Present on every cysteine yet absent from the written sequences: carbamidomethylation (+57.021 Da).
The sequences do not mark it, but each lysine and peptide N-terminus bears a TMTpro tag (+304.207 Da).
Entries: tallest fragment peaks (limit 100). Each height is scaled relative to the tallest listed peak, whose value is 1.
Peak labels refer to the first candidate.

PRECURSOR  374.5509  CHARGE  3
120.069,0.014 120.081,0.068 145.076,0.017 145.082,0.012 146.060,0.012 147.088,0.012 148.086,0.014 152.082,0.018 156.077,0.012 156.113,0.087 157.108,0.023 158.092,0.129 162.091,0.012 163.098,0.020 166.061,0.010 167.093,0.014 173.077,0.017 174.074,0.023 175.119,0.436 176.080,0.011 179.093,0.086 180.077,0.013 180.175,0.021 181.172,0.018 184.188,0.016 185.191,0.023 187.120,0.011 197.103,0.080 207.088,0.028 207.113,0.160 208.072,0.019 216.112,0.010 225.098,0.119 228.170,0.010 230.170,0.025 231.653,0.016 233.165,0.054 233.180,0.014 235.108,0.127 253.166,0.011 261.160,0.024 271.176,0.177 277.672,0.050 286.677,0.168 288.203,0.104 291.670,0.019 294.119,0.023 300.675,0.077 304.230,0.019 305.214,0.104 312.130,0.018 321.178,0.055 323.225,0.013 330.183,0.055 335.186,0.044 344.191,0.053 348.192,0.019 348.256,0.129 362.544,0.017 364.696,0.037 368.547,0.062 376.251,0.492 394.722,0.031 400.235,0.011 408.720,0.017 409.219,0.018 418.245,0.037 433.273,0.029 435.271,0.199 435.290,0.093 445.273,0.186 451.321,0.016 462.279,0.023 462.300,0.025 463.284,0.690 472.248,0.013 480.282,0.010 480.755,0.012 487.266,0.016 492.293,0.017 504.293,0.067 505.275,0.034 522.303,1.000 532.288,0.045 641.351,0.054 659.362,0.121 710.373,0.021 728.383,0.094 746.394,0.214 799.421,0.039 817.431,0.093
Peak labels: 120.08 -> imm(F) | 157.11 -> y1-H2O | 158.09 -> y1-NH3 | 175.12 -> y1 | 197.10 -> int. SH-CO | 207.09 -> int. SH-H2O | 207.11 -> int. SF-CO | 225.10 -> int. SH | 233.17 -> int. FL-CO | 235.11 -> int. SF | 261.16 -> int. FL | 271.18 -> y2-NH3 | 288.20 -> y2 | 291.67 -> b3-H2O^2 | 294.12 -> int. SHS-H2O | 300.68 -> b3^2 | 305.21 -> whole tag | 312.13 -> int. SHS | 321.18 -> y5-H2O^2 | 330.18 -> y5^2 | 335.19 -> b4-H2O^2 | 344.19 -> b4^2 | 348.19 -> int. SFL | 348.26 -> a1 | 364.70 -> y6-H2O^2 | 368.55 -> parent-H2O^3 | 376.25 -> b1 | 408.72 -> b5-H2O^2 | 409.22 -> b5-H2O^2 isotope | 418.25 -> y3-NH3 | 435.27 -> y3 | 435.29 -> a2 | 445.27 -> b2-H2O | 463.28 -> b2 | 504.29 -> y4-H2O | 505.28 -> y4-NH3 | 522.30 -> y4 | 641.35 -> y5-H2O | 659.36 -> y5 | 728.38 -> y6-H2O | 746.39 -> y6
Putative peptide: ASHSFLR
Certainty: 0.99
Not ruled out: nothing close
Monoisotopic mass: 1120.6314 Da; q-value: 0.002; Protein: Beta-soluble NSF attachment protein (Napb, P28663); Residues: 23-29; Organism: Mus musculus; Stretches of unproven order: none

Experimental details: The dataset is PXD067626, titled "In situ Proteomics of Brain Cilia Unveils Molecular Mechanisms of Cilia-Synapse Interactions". Derived from Mus musculus. Conditions of this sample: extract: streptavidin-enriched biotinylated proteins; fraction: fraction 10. Digestion was done with trypsin. Acquired with HCD fragmentation.